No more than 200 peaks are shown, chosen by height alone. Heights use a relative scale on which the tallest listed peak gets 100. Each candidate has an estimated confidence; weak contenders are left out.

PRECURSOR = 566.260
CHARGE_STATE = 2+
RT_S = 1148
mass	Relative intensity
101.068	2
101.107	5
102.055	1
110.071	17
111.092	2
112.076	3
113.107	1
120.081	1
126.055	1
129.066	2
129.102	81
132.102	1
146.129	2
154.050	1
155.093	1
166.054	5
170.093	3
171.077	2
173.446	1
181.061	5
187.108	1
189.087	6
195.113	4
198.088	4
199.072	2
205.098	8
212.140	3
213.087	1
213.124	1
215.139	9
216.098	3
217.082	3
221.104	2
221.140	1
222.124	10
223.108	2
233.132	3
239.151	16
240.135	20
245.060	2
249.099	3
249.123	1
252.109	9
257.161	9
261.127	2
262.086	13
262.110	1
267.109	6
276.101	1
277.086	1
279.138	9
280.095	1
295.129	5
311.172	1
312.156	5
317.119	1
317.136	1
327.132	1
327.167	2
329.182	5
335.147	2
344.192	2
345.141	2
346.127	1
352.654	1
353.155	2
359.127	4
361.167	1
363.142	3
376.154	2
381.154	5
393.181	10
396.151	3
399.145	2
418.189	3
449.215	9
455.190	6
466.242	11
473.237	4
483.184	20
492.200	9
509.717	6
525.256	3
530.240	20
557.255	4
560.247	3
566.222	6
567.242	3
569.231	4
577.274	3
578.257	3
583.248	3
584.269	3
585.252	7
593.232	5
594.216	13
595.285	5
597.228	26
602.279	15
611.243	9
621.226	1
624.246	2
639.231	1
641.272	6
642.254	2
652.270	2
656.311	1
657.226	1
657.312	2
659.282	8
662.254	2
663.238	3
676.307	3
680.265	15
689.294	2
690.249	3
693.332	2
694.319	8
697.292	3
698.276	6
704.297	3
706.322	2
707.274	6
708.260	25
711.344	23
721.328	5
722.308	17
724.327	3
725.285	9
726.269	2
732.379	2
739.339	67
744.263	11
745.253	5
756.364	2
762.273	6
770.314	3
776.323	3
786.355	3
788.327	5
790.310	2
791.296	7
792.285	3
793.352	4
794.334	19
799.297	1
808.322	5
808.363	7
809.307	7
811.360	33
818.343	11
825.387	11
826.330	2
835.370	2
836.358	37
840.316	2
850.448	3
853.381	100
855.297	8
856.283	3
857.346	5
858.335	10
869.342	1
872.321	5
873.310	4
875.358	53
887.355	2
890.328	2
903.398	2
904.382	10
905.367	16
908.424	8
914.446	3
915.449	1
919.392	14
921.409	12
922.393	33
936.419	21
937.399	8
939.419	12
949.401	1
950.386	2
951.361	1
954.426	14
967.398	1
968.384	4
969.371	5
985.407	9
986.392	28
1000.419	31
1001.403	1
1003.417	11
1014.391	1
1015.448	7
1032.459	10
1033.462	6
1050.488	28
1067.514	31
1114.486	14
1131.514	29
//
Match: KQSEEHNM[Oxidation]L, probability 99%
Theoretical neutral mass: 1130.5026 Da
Bond coverage: 8 of 8
From protein: Importin-11 (IPO11, Q9UI26)
Protein positions: 611-619
Order taken from the database: none
Assigned peaks: 853.381 [b7], 739.339 [b6], 875.358 [y7], 836.358 [b7-NH3], 811.360 [y7-CH4SO], 1000.419 [b8], 1131.514 [parent], 986.392 [y8-NH3], 711.344 [a6], 936.419 [b8-CH4SO], 530.240 [y4], 240.135 [b2-NH3], 483.184 [internal-SEEH], 110.071 [immonium H], 722.308 [b6-NH3], 239.151 [b2-H2O], 602.279 [b5], 939.419 [y8-CH4SO], 466.242 [y4-CH4SO], 1003.417 [y8], 825.387 [a7], 393.181 [y3], 858.335 [y7-NH3], 257.161 [b2], 215.139 [y2-CH4SO], 492.200 [b8-NH3++], 985.407 [y8-H2O], 279.138 [y2], 659.282 [y5], 585.252 [b5-NH3], 641.272 [y5-H2O], 721.328 [b6-H2O], 788.327 [y6], 329.182 [y3-CH4SO], 101.107 [a1], 857.346 [y7-H2O], 595.285 [y5-CH4SO], 381.154 [internal-EHN], 557.255 [parent-H2O++], 473.237 [b4], 418.189 [b7-H2O++], 724.327 [y6-CH4SO], 584.269 [b5-H2O], 770.314 [y6-H2O], 396.151 [internal-EEH], 363.142 [internal-EHN-H2O], 642.254 [y5-NH3], 327.167 [b3-NH3], 376.154 [y3-NH3], 835.370 [b7-H2O], 344.192 [b3], 399.145 [internal-HNM[Oxidation]], 261.127 [y2-H2O], 345.141 [internal-QSE], 361.167 [b6-H2O++], 102.055 [immonium E], 346.127 [internal-SEE], 327.132 [internal-QSE-H2O], 132.102 [y1]

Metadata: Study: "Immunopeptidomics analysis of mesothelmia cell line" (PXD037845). The specimen is from Homo sapiens. The peptides were not produced by a protease digestion step. Instrument | Orbitrap Fusion.